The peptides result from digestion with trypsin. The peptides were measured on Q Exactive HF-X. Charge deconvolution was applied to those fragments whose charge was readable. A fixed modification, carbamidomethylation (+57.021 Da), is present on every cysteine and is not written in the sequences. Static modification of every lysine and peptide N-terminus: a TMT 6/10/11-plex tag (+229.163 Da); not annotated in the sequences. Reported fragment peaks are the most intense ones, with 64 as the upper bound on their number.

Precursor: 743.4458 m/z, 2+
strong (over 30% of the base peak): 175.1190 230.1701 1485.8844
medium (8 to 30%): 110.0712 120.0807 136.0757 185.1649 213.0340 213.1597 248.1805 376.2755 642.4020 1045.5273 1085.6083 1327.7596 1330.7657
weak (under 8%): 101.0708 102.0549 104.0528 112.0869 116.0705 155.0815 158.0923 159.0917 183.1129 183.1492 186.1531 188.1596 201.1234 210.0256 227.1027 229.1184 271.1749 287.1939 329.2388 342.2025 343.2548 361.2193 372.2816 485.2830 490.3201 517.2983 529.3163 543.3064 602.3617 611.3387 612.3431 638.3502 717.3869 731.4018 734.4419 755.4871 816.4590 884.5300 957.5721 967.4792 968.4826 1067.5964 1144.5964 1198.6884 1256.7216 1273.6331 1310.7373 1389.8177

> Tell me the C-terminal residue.
Arginine (R)

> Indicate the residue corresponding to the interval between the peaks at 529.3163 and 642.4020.
The residue mass of leucine or isoleucine (L/I) is 113.0841, which matches the gap of 113.0857.

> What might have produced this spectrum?
GLELLENSLLR
ID confidence: high, 99%

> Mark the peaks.
102.0549 -> immonium E, 112.0869 -> immonium R-NH3, 158.0923 -> y1-NH3, 175.1190 -> y1, 230.1701 -> cleaved tag, 271.1749 -> y2-NH3, 287.1939 -> b1, 372.2816 -> a2, 529.3163 -> b3, 602.3617 -> y5, 642.4020 -> b4, 731.4018 -> y6, 734.4419 -> precursor-H2O++, 755.4871 -> b5, 884.5300 -> b6, 957.5721 -> y8, 1067.5964 -> b8-H2O, 1085.6083 -> b8, 1198.6884 -> b9, 1485.8844 -> precursor

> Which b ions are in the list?
b1, b3, b4, b5, b6, b8 and b9.

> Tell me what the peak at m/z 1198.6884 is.
m/z 1198.6884 = b9; the first 9 residues (GLELLENSL), charge 1+.

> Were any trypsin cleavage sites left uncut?
Missed cleavages: none.

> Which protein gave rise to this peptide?
Glomulin (GLMN, Q92990), residues 335 to 345.